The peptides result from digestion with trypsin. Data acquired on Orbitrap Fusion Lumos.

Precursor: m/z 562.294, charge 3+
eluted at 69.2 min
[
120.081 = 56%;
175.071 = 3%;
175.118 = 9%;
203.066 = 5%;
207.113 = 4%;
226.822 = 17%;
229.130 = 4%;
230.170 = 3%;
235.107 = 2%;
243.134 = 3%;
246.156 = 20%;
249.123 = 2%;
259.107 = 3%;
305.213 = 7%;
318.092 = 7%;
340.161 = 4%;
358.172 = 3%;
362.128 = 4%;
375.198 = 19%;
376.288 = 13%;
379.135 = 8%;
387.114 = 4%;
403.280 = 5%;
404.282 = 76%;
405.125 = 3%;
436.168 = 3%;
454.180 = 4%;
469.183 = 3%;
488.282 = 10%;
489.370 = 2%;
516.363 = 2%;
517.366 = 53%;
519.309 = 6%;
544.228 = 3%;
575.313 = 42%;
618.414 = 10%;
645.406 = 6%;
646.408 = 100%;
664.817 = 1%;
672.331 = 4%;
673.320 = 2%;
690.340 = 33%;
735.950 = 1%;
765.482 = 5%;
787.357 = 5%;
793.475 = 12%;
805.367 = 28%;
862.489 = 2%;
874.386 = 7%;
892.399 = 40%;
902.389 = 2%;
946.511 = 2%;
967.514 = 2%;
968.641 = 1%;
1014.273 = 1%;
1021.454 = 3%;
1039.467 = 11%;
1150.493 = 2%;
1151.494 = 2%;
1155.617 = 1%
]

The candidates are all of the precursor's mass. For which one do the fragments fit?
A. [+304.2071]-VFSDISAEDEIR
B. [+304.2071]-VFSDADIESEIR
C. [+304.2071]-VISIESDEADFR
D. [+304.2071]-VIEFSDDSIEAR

Option: D; peptide: [+304.2071]-VIEFSDDSIEAR.

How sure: almost certain, 99%
Peak assignments:
ion	m/z
y1	175.118
y2	246.156
y3	375.198
y4	488.282
y5	575.313
y6	690.340
y7	805.367
y8	892.399
y9	1039.467
b1	404.282
b2	517.366
b3	646.408
b4	793.475
y2-NH3	229.130
y3-NH3	358.172
y6-H2O	672.331
y6-NH3	673.320
y7-H2O	787.357
y8-H2O	874.386
y9-H2O	1021.454
y10-H2O	1150.493
b5-H2O	862.489
a1	376.288
a2	489.370
a3	618.414
a4	765.482
int(SD-CO)	175.071
int(SD)	203.066
int(FS-CO)	207.113
int(FS)	235.107
int(IE)	243.134
int(SDD)	318.092
int(SDDS)	405.125
imm. F	120.081
whole tag	305.213
y10-H2O 13C	1151.494